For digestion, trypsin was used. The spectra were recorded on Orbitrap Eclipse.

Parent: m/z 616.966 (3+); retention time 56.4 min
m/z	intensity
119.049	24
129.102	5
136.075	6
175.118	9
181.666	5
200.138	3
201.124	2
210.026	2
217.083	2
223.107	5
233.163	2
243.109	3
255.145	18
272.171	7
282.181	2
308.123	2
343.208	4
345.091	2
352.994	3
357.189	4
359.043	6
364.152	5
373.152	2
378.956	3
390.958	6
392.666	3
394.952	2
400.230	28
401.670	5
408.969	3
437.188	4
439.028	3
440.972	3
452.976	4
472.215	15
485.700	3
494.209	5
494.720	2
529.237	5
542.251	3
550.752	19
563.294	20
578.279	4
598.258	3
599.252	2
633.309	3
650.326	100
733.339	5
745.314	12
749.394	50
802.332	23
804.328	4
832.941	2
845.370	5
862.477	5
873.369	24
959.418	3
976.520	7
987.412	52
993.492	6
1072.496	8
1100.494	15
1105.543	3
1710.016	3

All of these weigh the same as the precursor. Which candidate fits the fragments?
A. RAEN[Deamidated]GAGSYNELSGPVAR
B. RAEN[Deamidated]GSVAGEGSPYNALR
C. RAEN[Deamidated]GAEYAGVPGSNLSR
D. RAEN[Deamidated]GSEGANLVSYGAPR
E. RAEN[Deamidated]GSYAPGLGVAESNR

The answer is D. The b and y ion matches total 5 for A, 4 for B, 4 for C, 21 for D and 4 for E.

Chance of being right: 0.99
Ion assignments: 136.075 -> immonium Y | 175.118 -> y1 | 217.083 -> int SE | 243.109 -> int GAN | 255.145 -> y2-NH3 | 272.171 -> y2 | 308.123 -> int SYG | 343.208 -> y3 | 357.189 -> b3 | 364.152 -> b7-H2O^2 | 392.666 -> b8-H2O^2 | 400.230 -> y4 | 401.670 -> b8^2 | 437.188 -> b9^2 | 472.215 -> b4 | 485.700 -> b10-NH3^2 | 494.209 -> b10^2 | 529.237 -> b5 | 550.752 -> b11^2 | 563.294 -> y5 | 598.258 -> b6-H2O | 650.326 -> y6 | 745.314 -> b7 | 749.394 -> y7 | 802.332 -> b8 | 845.370 -> a9 | 862.477 -> y8 | 873.369 -> b9 | 959.418 -> a10 | 976.520 -> y9 | 987.412 -> b10 | 1072.496 -> a11 | 1100.494 -> b11